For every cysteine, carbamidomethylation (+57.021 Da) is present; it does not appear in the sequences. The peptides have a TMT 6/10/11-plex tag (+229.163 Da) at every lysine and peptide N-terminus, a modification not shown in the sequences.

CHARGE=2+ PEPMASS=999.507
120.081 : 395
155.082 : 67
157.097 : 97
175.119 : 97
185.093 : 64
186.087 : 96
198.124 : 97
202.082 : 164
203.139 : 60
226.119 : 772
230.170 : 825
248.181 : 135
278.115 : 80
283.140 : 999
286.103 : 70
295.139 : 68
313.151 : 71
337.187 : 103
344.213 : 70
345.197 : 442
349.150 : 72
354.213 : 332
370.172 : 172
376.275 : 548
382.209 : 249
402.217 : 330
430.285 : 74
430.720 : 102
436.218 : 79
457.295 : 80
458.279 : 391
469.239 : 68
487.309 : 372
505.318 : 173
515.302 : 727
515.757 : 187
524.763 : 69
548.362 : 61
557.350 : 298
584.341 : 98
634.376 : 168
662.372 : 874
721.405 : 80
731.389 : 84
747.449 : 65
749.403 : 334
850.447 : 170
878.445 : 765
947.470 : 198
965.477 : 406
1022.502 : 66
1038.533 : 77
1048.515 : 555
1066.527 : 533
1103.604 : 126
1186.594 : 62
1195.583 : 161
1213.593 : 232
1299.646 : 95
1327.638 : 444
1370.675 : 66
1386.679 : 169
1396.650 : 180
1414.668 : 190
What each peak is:
| m/z | ion |
|---|---|
| 283.14 | int PQG |
| 662.37 | b4 |
| 230.17 | cleaved tag |
| 226.12 | int PQ |
| 878.45 | b6 |
| 515.30 | b3 |
| 1048.52 | b8-H2O |
| 1066.53 | b8 |
| 1327.64 | b10 |
| 345.20 | b1 |
| 965.48 | b7 |
| 120.08 | immonium F |
| 487.31 | a3 |
| 749.40 | b5 |
| 402.22 | b2 |
| 382.21 | int PQGV |
| 1213.59 | b9 |
| 947.47 | b7-H2O |
| 1414.67 | b11 |
| 1396.65 | b11-H2O |
| 370.17 | int SPQG |
| 850.45 | a6 |
| 1386.68 | a11 |
| 634.38 | a4 |
| 202.08 | int NS |
| 1195.58 | b9-H2O |
| 584.34 | y6 |
| 198.12 | int PQ-CO |
| 157.10 | int GV |
| 186.09 | int QG |
| 1299.65 | a10 |
| 731.39 | b5-H2O |
| 721.41 | a5 |
| 1038.53 | a8 |
| 349.15 | int FNS |
| 313.15 | int SPQ |
| 295.14 | int SPQ-H2O |
| 185.09 | int SP |
| 203.14 | y2 |
Best candidate: DGIFSESTFNSPQGVAI - high
Chemical formula: C86[13C]4H137N20[15N]O30
Bond coverage: 12 of 16
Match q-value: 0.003
Protein match: NHL repeat-containing protein 2 (NHLRC2, Q8NBF2)
Location: 270-286
Observed mass: 1996.999 Da
Specificity: one end was not made by the enzyme

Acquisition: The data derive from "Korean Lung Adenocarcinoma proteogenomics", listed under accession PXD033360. The analysed material came from Homo sapiens. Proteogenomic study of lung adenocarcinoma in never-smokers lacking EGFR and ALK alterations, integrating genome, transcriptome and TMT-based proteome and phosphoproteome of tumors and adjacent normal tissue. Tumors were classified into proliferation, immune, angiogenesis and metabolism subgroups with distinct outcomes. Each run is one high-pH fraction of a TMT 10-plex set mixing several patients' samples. Recorded for this sample: material: lung tissue; clinical group: never-smoker lung adenocarcinoma without EGFR or ALK alteration; extract: tryptic peptides, high-pH reversed-phase fraction, global proteome; fraction: 10. Cleaved with trypsin. Which instrument and fragmentation? Q Exactive and HCD.